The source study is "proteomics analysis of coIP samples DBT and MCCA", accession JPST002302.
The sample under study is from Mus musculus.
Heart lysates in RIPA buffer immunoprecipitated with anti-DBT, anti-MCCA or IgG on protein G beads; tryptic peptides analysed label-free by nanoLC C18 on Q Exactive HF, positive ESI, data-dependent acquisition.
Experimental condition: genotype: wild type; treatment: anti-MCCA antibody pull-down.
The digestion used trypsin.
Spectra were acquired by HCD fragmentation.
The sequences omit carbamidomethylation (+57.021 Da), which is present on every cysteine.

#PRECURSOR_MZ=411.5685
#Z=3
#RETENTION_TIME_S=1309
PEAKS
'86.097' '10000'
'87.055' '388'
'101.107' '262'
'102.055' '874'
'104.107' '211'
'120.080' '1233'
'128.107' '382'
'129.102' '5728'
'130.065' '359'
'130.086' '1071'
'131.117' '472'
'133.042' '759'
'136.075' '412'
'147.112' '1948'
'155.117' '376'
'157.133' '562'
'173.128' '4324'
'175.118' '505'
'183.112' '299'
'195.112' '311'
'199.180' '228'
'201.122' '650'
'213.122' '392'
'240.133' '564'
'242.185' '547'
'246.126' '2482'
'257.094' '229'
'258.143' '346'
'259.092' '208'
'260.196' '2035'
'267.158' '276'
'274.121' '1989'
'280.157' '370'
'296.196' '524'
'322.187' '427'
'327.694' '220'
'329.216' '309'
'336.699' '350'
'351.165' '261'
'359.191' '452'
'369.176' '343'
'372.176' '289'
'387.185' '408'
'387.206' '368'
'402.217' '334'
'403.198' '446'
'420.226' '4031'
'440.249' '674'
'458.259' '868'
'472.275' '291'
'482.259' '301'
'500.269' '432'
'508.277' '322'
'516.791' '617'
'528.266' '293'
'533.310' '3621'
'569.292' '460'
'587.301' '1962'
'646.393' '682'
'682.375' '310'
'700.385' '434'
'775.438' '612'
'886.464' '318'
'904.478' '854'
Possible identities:
1. SLKEELICLK	50%
2. SLKEELLCLK	50%
Assignments (top candidate): immonium L/I = 86.097; immonium K = 101.107; immonium E = 102.055; y1-H2O = 129.102; y1-NH3 = 130.086; immonium C(cam) = 133.042; y1 = 147.112; a2 = 173.128; b2-H2O = 183.112; b2 = 201.122; internal KE-H2O = 240.133; y2-H2O = 242.185; internal IC-CO = 246.126; internal KE = 258.143; internal EE = 259.092; y2 = 260.196; y4++ = 267.158; internal IC = 274.121; b3 = 329.216; internal KEE-H2O = 369.176; internal EEL = 372.176; internal KEE = 387.185; internal LIC = 387.206; y3-H2O = 402.217; y3-NH3 = 403.198; y3 = 420.226; b4-H2O = 440.249; b4 = 458.259; internal LKEE = 500.269; y8-NH3++ = 508.277; y8++ = 516.791; y4 = 533.310; b5-H2O = 569.292; b5 = 587.301; y5 = 646.393; b6-H2O = 682.375; b6 = 700.385; y6 = 775.438; y7-H2O = 886.464; y7 = 904.478